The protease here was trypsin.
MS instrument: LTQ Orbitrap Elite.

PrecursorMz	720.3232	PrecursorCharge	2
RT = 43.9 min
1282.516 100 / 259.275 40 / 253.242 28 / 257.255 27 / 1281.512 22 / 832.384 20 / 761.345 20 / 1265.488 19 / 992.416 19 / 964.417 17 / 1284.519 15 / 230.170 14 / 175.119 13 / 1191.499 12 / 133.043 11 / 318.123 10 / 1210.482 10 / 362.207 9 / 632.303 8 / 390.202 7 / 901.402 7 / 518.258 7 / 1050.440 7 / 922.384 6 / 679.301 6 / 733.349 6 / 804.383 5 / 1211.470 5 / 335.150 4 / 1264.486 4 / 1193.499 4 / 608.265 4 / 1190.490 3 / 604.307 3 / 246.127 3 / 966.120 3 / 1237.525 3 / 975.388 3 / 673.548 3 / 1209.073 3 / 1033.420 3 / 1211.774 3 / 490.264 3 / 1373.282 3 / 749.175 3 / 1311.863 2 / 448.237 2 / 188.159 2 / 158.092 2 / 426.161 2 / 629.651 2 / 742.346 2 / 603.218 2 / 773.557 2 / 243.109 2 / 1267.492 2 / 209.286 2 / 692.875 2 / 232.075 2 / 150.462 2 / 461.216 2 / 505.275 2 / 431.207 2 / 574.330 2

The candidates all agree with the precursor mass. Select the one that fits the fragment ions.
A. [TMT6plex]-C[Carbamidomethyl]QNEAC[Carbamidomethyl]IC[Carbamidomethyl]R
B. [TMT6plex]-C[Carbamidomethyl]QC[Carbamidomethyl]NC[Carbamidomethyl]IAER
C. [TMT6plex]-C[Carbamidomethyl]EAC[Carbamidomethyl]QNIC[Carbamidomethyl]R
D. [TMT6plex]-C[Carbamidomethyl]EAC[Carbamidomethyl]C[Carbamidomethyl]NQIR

Answer: A

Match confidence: 0.99
Peak annotations:
133.043 Imm-C(cam)
158.092 y1-17
175.119 y1
230.170 whole tag
318.123 y2-17
335.150 y2
362.207 a1
390.202 b1
431.207 y3-17
448.237 y3
490.264 a2
518.258 b2
604.307 a3
608.265 y4
632.303 b3
679.301 y5
733.349 a4
761.345 b4
804.383 a5
832.384 b5
922.384 y7
964.417 a6
975.388 b6-17
992.416 b6
1033.420 y8-17
1050.440 y8